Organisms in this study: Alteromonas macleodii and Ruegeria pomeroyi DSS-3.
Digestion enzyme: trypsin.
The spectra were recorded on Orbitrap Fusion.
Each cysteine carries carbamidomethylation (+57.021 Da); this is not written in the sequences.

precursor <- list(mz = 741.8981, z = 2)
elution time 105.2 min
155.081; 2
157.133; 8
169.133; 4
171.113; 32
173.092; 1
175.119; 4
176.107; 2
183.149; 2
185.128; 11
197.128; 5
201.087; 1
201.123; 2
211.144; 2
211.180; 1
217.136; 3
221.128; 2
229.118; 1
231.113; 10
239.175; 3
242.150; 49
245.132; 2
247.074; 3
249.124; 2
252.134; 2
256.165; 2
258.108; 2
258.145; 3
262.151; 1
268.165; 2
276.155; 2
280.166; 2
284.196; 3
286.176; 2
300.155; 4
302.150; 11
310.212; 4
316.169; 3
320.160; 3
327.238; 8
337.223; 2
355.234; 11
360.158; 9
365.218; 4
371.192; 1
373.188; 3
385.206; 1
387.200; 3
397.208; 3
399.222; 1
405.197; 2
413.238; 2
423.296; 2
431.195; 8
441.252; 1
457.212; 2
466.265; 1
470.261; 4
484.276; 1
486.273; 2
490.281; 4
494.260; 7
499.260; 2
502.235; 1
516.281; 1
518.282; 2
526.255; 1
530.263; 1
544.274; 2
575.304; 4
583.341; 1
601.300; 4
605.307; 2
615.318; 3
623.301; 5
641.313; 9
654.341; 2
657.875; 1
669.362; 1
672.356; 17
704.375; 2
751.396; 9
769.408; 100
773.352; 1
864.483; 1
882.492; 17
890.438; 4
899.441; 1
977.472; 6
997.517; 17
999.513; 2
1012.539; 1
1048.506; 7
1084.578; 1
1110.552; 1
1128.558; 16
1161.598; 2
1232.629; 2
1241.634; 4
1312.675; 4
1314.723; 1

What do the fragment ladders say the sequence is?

Neutral precursor mass: 1481.782 Da, from m/z 741.8981 at charge 2+.

y ions read from the C-terminal end; the starting point is water plus a proton (19.018):
y2 276.155: +257.137 = possibly E + K, or R + T
y3 405.197: +129.042 = E
y4 518.282: +113.085 = L/I
y5 575.304: +57.022 = G
y6 672.356: +97.052 = P
y7 769.408: +97.052 = P
y8 882.492: +113.084 = L/I
y9 997.517: +115.025 = D
y10 1128.558: +131.041 = M
y11 1241.634: +113.076 = L/I
y12 1312.675: +71.041 = A
MH+ exceeds the last y ion by 170.11, corresponding to possibly A + V, or G + L/I

For the b series, read from the N-terminus and start from a proton (1.007):
b2 171.113: +170.106 = possibly A + V, or G + L/I
b3 242.150: +71.037 = A
b4 355.234: +113.084 = L/I
b5 486.273: +131.039 = M
b6 601.300: +115.027 = D

The steps fix <170.106>ALMDLPPGLE<257.137>, where a mass stands for residues that they leave open. L = Leu or Ile.

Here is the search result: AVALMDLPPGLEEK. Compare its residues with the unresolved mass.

AV weighs 170.106, for the gap of 170.106.
EK weighs 257.138, for the gap of 257.137.
The whole peptide comes to 1481.780 Da, against 1481.782 measured.

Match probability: 99%
Fragment matches:
y2: 276.155
y3: 405.197
y4: 518.282
y5: 575.304
y6: 672.356
y7: 769.408
y7 2+: 385.206
y8: 882.492
y9: 997.517
y9 2+: 499.260
y10: 1128.558
y11: 1241.634
y12: 1312.675
b2: 171.113
b3: 242.150
b4: 355.234
b5: 486.273
b6: 601.300
y2-H2O: 258.145
y6-H2O: 654.341
y7-H2O: 751.396
y8-H2O: 864.483
y10-H2O: 1110.552
b4-H2O: 337.223
a4: 327.238
internal-PG: 155.081
internal-AL-CO: 157.133
internal-LP-CO: 183.149
internal-AL: 185.128
internal-DL-CO: 201.123
internal-LP: 211.144
internal-LM-CO: 217.136
internal-DL: 229.118
internal-LM: 245.132
internal-MD: 247.074
internal-PPG: 252.134
internal-PGL: 268.165
internal-VAL: 284.196
internal-GLE: 300.155
internal-ALM: 316.169
internal-LMD: 360.158
internal-LPPG: 365.218
internal-PGLE: 397.208
internal-ALMD: 431.195
internal-MDLP: 457.212
internal-PPGLE: 494.260
internal-PPGLEE: 623.301